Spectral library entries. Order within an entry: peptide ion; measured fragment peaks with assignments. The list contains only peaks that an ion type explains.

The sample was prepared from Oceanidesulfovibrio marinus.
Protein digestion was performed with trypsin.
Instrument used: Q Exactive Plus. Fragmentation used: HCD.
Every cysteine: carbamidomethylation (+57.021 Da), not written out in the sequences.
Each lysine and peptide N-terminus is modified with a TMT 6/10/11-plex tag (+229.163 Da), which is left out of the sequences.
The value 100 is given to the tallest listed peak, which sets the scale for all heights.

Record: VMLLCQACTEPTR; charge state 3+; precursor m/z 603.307
101.0713	23	imm(Q)
133.0429	69	imm(C(cam))
158.0922	15	y1-NH3
175.1190	73	y1
230.1702	65	cleaved tag
258.1558	79	y2-H2O
356.1922	14	y3-NH3
373.2189	48	y3
460.2787	32	b2
502.2609	15	y4
573.3623	100	b3
686.4463	81	b4
763.3408	53	y6
834.3766	44	y7
962.4328	16	y8
Certainty: 99%